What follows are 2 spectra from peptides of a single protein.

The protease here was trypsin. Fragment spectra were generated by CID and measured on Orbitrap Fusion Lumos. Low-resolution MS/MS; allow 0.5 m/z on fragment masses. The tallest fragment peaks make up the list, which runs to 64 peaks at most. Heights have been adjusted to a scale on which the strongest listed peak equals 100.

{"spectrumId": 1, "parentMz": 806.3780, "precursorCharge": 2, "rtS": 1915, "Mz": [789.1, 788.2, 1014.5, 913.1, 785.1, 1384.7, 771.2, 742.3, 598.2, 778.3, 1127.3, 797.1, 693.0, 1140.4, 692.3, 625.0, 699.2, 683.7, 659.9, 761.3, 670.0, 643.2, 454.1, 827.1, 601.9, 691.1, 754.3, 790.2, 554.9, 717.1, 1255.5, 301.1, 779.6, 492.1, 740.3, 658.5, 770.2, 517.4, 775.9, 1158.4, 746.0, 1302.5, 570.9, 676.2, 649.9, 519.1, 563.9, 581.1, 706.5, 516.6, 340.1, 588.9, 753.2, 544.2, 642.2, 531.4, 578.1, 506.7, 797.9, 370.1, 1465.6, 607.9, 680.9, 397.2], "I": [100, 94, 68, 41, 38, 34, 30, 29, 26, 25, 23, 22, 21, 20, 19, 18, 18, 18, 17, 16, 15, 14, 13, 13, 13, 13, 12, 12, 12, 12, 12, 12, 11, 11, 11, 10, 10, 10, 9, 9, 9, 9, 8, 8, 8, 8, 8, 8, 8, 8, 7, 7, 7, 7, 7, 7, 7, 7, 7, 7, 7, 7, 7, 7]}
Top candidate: NIEQLTQDDTGSYK
Confidence: very high, 99%
Also possible: n/a
Assigned peaks: {"y3": 397.2, "y4": 454.1, "y5": 554.9, "y6": 670.0, "y7": 785.1, "y8": 913.1, "y9": 1014.5, "y10": 1127.3, "y11": 1255.5, "y12": 1384.7, "y12++": 693.0, "b5": 598.2, "b6": 699.2, "b7": 827.1, "b10": 1158.4, "b12": 1302.5, "b13": 1465.6, "b3-NH3": 340.1, "b5-NH3": 581.1, "b10-H2O": 1140.4, "precursor-H2O++": 797.1}

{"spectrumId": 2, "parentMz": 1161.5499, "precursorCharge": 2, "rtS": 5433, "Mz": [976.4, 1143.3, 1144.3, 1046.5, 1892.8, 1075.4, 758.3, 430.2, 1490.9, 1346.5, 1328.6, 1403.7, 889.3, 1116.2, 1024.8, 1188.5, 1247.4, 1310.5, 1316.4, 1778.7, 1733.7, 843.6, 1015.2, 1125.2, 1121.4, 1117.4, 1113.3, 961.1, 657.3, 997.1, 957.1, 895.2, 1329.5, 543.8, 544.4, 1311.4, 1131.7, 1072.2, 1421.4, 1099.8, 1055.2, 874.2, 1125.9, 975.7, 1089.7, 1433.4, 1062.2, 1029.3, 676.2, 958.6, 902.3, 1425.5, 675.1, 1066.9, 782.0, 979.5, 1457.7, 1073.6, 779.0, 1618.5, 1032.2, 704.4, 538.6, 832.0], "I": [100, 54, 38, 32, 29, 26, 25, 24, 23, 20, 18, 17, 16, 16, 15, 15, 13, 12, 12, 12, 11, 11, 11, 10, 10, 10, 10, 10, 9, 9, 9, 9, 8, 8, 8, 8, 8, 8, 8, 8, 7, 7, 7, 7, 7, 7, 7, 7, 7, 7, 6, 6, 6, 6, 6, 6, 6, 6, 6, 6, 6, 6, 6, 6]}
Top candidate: SSVSC[+125.0477]DQSSQLVSMTLNPVSK
Confidence: very high, 99%
Also possible: n/a
Assigned peaks: {"y4": 430.2, "y5": 544.4, "y6": 657.3, "y7": 758.3, "y8": 889.3, "y9": 976.4, "y10": 1075.4, "y11": 1188.5, "y12": 1316.4, "y13": 1403.7, "y14": 1490.9, "y15": 1618.5, "y16": 1733.7, "y18++": 1024.8, "b6": 704.4, "b7": 832.0, "b11": 1247.4, "b12": 1346.5, "b13": 1433.4, "b16": 1778.7, "b17": 1892.8, "b8-NH3": 902.3, "b10-H2O": 1116.2, "b12-H2O": 1328.6, "a6": 676.2}

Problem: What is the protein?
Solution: Polymeric immunoglobulin receptor (Pigr, O70570).

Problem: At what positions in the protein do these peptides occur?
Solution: NIEQLTQDDTGSYK (96-109), SSVSCDQSSQLVSMTLNPVSK (518-538).

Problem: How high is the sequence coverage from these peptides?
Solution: They account for 35 of the protein's 771 residues (5%).